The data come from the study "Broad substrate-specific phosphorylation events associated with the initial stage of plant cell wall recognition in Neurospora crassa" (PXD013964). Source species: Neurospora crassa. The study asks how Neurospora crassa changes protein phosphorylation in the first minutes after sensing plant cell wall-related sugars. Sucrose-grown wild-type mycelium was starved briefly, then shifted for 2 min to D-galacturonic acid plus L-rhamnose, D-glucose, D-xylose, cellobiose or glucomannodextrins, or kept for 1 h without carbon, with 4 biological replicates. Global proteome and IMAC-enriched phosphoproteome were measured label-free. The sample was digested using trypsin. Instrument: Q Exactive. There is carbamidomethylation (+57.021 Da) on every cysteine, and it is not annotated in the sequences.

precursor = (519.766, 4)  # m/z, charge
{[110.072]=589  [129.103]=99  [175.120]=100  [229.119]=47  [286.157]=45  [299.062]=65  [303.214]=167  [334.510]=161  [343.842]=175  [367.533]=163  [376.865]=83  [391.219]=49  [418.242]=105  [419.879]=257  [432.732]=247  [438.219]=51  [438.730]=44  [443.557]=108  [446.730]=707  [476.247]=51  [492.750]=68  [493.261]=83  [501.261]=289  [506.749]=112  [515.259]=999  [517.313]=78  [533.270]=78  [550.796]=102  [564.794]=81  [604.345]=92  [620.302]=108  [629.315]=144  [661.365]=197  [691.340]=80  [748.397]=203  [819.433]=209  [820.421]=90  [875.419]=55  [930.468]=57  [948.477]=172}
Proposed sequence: NRGSRPSHHVEASGSVDRK
Confidence in the match: 0.99
Runners-up: none close
Modifications: none | Formula: C83H138N34O29 | Matched intensity: 73% | Protein match: 40S ribosomal protein S19 (NCU07826, Q7SBD8) | Species: Neurospora crassa | Order not shown by the fragments: N1-R5, P6-H8, R18-K19
Interpreted peaks: 110.072: imm. H, 129.103: y1-H2O+, 229.119: internal-VE, 286.157: b5++, 303.214: y2+, 343.842: b9+++, 376.865: b10+++, 418.242: y3+, 419.879: b11+++, 438.219: b8-NH3++, 443.557: b12+++, 446.730: b8++, 506.749: b9-NH3++, 515.259: b9++, 517.313: y4+, 564.794: b10++, 604.345: y5+, 629.315: b11++, 661.365: y6+, 748.397: y7+, 819.433: y8+, 875.419: b8-NH3+, 930.468: y9-H2O+, 948.477: y9+